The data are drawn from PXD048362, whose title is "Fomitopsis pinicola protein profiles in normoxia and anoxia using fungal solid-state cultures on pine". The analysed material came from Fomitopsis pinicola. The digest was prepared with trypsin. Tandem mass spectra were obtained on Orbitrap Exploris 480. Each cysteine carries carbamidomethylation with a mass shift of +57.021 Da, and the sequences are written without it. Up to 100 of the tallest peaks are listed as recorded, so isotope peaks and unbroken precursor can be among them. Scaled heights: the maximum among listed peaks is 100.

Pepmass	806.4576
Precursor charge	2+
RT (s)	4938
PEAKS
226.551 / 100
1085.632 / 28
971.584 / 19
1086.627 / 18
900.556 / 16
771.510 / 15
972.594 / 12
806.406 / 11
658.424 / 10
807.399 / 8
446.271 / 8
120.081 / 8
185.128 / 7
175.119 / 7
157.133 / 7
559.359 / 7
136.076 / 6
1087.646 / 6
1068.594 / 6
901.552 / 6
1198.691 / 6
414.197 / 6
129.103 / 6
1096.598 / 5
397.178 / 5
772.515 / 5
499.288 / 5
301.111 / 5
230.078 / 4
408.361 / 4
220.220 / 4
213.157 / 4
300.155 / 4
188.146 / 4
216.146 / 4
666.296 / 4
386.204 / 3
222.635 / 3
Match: LADNLNAEIVLGTIR, probability 0.99
Modified residues: none | Formula: C70H122N20O23 | Error: +0.9 ppm | Share of listed intensity explained: 51% | Bonds covered: 11 of 14 | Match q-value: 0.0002 | Neutral mass: 1610.901 Da | Stretches of unproven order: L1-A2, G12-I14
Annotation:
m/z 1085.632: y(10)
m/z 971.584: y(9)
m/z 1086.627: y(10) isotope
m/z 900.556: y(8)
m/z 771.510: y(7)
m/z 972.594: y(9) isotope
m/z 658.424: y(6)
m/z 446.271: y(4)
m/z 185.128: b(2)
m/z 175.119: y(1)
m/z 157.133: a(2)
m/z 559.359: y(5)
m/z 1068.594: y(10)-NH3
m/z 901.552: y(8) isotope
m/z 414.197: b(4)
m/z 772.515: y(7) isotope
m/z 301.111: internal ADN
m/z 230.078: internal DN
m/z 213.157: internal IV
m/z 300.155: b(3)
m/z 386.204: a(4)